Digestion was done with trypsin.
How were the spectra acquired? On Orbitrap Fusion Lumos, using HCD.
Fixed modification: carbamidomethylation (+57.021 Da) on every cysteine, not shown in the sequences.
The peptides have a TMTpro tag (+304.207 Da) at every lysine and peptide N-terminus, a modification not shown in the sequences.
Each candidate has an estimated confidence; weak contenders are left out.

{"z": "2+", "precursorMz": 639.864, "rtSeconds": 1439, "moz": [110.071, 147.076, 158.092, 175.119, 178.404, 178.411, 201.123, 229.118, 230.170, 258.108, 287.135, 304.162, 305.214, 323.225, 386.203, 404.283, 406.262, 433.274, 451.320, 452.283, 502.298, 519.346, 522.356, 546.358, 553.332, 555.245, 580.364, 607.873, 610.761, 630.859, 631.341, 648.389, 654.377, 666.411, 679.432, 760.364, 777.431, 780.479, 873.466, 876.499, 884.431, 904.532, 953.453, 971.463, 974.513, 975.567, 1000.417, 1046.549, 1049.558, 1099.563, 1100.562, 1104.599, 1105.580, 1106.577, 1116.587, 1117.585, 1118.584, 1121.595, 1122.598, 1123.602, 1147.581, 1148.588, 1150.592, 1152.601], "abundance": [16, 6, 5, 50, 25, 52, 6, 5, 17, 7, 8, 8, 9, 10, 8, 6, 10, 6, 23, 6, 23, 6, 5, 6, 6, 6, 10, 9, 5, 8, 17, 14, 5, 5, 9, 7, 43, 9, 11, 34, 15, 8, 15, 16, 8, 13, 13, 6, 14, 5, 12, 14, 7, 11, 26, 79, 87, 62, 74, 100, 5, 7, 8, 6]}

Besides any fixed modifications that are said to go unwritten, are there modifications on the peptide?
No reportable modification.

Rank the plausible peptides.
TLEEVVER [firm, 99%]

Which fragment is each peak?
175.119: y1, 777.431: b4, 876.499: b5, 502.298: y4, 631.341: y5, 648.389: b3, 975.567: b6, 873.466: y7, 406.262: b1, 305.214: cleaved tag, 287.135: y2-17, 630.859: prec-18^2, 386.203: y3-17, 304.162: y2, 519.346: b2, 158.092: y1-17

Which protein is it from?
Inverted formin-2 (INF2, Q27J81), residues 333 to 340.

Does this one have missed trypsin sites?
Missed sites: 0.

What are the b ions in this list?
b1, b2, b3, b4, b5 and b6.

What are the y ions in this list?
y1, y2, y4, y5 and y7.